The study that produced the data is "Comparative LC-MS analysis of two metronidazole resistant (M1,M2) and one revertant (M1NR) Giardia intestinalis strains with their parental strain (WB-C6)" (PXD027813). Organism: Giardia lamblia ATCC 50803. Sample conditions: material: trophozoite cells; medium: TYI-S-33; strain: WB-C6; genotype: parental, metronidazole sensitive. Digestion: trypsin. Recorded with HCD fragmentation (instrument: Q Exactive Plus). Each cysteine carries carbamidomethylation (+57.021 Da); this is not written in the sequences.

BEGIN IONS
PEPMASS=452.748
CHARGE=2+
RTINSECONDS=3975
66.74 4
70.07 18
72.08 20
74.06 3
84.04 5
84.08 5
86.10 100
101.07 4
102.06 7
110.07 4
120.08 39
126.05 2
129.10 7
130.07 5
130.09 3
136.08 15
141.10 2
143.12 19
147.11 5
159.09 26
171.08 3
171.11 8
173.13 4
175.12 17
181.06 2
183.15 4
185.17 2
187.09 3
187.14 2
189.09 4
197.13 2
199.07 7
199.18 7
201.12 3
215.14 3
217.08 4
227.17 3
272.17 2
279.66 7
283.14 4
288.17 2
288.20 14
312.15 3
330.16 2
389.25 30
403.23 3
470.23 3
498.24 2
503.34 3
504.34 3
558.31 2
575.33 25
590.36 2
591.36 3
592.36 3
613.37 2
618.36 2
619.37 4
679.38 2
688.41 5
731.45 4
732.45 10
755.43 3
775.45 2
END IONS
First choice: ESLWTLR
ID confidence: 99%
Theoretical neutral mass: 903.4814 Da
Matched intensity: 55%
Backbone bonds with an ion: 6 of 6
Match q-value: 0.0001
Order taken from the database: none
Assigned peaks: 74.06 [immonium T], 84.04 [immonium E-H2O], 86.10 [immonium L/I], 102.06 [a1], 159.09 [immonium W], 173.13 [int(SL-CO)], 175.12 [y1], 187.14 [int(TL-CO)], 189.09 [a2], 197.13 [int(TL-H2O)], 199.07 [b2-H2O], 201.12 [int(SL)], 215.14 [int(TL)], 217.08 [b2], 279.66 [y4-NH3^2+], 288.17 [y4^2+], 288.20 [y2], 312.15 [b3-H2O], 330.16 [b3], 389.25 [y3], 498.24 [b4-H2O], 558.31 [y4-NH3], 575.33 [y4], 688.41 [y5], 775.45 [y6]